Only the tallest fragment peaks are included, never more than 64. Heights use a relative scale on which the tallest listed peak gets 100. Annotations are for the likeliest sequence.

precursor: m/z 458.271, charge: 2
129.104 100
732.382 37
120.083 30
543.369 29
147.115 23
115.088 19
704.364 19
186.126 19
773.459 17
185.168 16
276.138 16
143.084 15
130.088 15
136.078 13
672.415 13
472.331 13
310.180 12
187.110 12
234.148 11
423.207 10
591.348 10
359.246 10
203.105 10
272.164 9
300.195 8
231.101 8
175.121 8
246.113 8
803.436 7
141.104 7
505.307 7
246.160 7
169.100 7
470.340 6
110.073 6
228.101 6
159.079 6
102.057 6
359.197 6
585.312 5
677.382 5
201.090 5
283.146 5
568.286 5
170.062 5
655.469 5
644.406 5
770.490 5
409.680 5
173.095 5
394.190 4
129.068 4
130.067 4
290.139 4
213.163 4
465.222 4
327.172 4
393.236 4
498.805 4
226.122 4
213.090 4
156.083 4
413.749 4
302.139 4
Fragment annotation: 175.12 y1+, 246.16 y2+, 359.25 y3+, 472.33 y4+, 543.37 y5+, 672.42 y6+, 773.46 y7+, 143.08 b2+, 413.75 y8-H2O++, 226.12 b3-H2O+, 115.09 a2+, 302.14 int(ATE), 102.06 imm(E)
Call: AATEALIAR
Match confidence: 0.90
PTMs: none
Calculated monoisotopic mass: 914.5185 Da
Bonds covered: 7 of 8
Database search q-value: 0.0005

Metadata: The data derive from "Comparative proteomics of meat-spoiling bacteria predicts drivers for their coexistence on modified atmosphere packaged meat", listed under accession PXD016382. Conditions of this sample: material: bacterial cells; medium: meat simulation medium; time: exponential growth phase. The digest was prepared with trypsin. Spectra were recorded on Q Exactive HF-X using HCD fragmentation.